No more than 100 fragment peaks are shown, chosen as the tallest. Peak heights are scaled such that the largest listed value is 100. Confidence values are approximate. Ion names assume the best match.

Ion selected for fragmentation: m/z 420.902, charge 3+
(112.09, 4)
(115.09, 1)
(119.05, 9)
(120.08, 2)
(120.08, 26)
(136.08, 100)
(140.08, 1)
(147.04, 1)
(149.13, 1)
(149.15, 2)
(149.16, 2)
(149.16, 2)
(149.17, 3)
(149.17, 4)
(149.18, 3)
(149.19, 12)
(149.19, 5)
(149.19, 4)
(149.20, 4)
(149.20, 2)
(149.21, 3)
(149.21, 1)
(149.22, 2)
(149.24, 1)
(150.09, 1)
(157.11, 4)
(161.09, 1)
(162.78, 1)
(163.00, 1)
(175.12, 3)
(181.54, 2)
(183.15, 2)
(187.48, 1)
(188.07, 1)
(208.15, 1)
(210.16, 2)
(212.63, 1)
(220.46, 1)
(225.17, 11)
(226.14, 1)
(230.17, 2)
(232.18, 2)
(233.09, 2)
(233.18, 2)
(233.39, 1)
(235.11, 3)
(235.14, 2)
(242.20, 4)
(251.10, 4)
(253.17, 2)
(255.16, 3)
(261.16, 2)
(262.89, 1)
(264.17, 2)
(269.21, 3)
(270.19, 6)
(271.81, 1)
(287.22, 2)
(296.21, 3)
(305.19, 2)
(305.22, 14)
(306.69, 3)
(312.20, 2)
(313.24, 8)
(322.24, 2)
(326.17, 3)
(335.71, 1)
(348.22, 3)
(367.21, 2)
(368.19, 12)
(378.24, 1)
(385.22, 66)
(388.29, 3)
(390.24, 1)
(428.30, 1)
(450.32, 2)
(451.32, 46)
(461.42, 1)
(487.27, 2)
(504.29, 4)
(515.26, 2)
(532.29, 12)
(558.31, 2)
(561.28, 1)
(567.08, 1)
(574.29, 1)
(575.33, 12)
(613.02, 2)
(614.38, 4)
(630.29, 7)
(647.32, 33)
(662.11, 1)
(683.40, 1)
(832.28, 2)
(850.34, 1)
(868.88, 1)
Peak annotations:
- R-NH3 immonium, 112.09
- F immonium, 120.08
- Y immonium, 136.08
- a2, 242.20
- b2-NH3, 253.17
- b2, 270.19
- whole tag, 305.22
- b3-H2O, 367.21
- b3-NH3, 368.19
- b3, 385.22
- y1, 451.32
- a4, 504.29
- b4-NH3, 515.26
- b4, 532.29
- y2, 614.38
- b5-NH3, 630.29
- b5, 647.32
Proposed peptides:
* RLDFDYK(tmtpro) 98%
Molecular formula: C52[13C]7H90N12[15N]2O16; Monoisotopic mass: 1259.6835 Da; Explained intensity: 63%; Bonds covered: 5 of 6; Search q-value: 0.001; Observed mass: 1259.684 Da

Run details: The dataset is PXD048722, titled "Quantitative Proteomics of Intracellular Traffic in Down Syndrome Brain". organism=Mus musculus. Sample details: strain: Ts65Dn x B6C3F1 offspring; material: cerebral cortex synaptic fraction; extract: Triton-insoluble synaptic fraction. Protease used: trypsin. Instrument = Orbitrap Fusion.